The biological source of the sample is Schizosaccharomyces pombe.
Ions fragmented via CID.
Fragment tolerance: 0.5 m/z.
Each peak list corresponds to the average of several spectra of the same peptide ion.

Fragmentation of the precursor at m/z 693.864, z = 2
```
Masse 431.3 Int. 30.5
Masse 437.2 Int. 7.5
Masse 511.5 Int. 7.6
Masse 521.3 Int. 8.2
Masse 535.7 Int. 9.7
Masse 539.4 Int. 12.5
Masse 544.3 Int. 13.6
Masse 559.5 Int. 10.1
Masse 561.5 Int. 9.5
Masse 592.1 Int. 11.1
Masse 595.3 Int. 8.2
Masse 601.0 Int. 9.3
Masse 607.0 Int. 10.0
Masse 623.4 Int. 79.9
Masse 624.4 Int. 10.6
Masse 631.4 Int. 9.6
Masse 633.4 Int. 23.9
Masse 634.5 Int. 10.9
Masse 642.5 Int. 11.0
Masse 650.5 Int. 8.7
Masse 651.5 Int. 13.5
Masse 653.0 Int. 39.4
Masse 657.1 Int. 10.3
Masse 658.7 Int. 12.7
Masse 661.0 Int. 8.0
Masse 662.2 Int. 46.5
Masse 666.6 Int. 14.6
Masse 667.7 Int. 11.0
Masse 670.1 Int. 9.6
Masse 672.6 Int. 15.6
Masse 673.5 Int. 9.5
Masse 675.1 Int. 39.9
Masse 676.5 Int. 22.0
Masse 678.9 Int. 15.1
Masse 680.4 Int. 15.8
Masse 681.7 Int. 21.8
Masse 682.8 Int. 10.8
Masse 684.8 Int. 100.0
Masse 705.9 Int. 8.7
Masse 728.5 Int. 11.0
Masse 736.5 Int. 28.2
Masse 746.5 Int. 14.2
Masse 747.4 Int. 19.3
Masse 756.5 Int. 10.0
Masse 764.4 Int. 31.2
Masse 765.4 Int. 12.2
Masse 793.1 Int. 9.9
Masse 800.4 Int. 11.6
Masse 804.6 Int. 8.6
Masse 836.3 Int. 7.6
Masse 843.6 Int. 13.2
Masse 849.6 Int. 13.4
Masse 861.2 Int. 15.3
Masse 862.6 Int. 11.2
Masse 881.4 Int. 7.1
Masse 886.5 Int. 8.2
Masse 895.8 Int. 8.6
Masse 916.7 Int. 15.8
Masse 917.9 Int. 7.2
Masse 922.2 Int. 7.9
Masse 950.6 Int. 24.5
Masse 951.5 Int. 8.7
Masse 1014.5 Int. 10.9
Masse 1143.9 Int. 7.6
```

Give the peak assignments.
y5+ 623.4
y6+ +L 736.5
y7+ +L 849.6
y8+ +T 950.6
y10++ +LH 601.0
b4+ 437.2
b6+ +TL 651.5
b7+ +L 764.4
b8++ +P 431.3
b6-H2O+ 633.4
b7-H2O+ 746.5
b8-H2O+ 843.6
precursor-H2O++ 684.8
y5+ M+1 624.4
b6-H2O+ M+1 634.5
b7+ M+1 765.4
y8+ M+1 951.5

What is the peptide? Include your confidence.
DALHTLLPGFM(ox)R
Estimated probability: 0.99

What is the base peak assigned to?
m/z 684.8 is precursor-H2O++: the whole peptide after loss of water.